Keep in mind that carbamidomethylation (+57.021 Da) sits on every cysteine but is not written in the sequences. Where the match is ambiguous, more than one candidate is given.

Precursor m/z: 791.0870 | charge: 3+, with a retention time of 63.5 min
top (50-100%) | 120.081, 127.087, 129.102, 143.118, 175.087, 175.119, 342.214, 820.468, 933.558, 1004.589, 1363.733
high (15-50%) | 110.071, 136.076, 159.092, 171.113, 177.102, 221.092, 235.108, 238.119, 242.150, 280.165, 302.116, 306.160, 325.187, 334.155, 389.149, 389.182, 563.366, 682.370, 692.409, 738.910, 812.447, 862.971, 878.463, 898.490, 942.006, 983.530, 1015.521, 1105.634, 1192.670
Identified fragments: {"175.119": "y1", "563.366": "y4", "692.409": "y5", "820.468": "y6", "933.558": "y7", "1004.589": "y8", "1105.634": "y9", "1192.670": "y10", "1363.733": "y12", "682.370": "y12++", "738.910": "y13++", "812.447": "y14++", "862.971": "y15++", "1015.521": "y18++", "342.214": "b3", "325.187": "b3-NH3", "143.118": "int IG-CO", "171.113": "int IG", "242.150": "int IQ", "120.081": "imm. F"}
Interpretation: (+43.01)-GLKMSSTFIGNSTAIQELFKR
Probability: 95%
Other possibilities: none in contention
Modified residues: carbamylation on the N-terminus
Elemental formula: C104H171N29O32S
Backbone bonds with an ion: 13 of 20
From protein: Tubulin beta-3 chain (TUBB3, Q13509)
Protein positions: 360-380
Species: Homo sapiens
Residues whose order the peaks leave open: G1-K3, M4-S6, G10-N11, L18-K20

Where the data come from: Species of origin: Homo sapiens. Conditions of this sample: clinical group: histologically normal; time: adult; material: CD4+ T cells; extract: SDS-PAGE gel protein fractionation; method: gel fractionation, LTQ Orbitrap Velos; fraction: 27. Enzyme used for proteolysis: trypsin. The peptide ions were fragmented by HCD.